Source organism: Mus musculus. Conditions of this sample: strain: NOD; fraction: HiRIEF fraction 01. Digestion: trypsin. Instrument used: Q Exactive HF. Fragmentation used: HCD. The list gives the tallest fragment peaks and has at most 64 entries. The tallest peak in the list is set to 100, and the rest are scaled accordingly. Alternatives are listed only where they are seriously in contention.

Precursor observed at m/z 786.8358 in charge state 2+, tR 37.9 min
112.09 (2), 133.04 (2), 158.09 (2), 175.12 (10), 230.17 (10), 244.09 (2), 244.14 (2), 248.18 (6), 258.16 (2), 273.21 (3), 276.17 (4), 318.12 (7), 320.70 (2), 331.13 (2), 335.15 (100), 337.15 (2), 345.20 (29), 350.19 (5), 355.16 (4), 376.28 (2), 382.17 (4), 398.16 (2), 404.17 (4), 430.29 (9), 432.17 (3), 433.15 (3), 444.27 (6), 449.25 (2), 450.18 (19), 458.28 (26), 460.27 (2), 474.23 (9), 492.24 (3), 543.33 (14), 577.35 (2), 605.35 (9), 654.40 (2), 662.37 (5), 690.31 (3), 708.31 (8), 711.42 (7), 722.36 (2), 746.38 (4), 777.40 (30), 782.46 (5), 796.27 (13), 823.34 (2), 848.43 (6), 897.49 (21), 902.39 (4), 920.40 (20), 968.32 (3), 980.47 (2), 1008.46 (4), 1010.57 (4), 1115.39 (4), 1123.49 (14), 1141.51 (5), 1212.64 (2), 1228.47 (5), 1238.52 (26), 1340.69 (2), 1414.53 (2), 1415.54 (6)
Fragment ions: 175.12 (y1 +R); 335.15 (y2 +C[Carbamidomethyl]); 450.18 (y3 +N[Deamidated]); 796.27 (y6 +AC[Carbamidomethyl]D); 968.32 (y8 +GD); 1115.39 (y9 +F); 1228.47 (y10 +I); 345.20 (b1 +[TMT6plex]-D); 458.28 (b2 +I); 605.35 (b3 +F); 662.37 (b4 +G); 777.40 (b5 +D); 848.43 (b6 +A); 1008.46 (b7 +C[Carbamidomethyl]); 1123.49 (b8 +D); 1238.52 (b9 +N[Deamidated]); 158.09 (y1-NH3); 318.12 (y2-NH3); 432.17 (y3-H2O); 433.15 (y3-NH3); 430.29 (a2); 577.35 (a3); 980.47 (a7); 244.09 (int. GDA); 112.09 (imm. R-NH3); 133.04 (imm. C(cam)); 230.17 (cleaved tag)
Proposed sequence: [TMT6plex]-DIFGDAC[Carbamidomethyl]DN[Deamidated]C[Carbamidomethyl]R (99%)
Mods: a TMT 6/10/11-plex tag on the N-terminus, carbamidomethylation on C7, deamidation on N9 and carbamidomethylation on C10
Molecular formula: C60[13C]4H98N17[15N]O24S2
Calculated monoisotopic mass: 1571.6547 Da
Precursor mass error: +1.5 ppm
Taxon: Mus musculus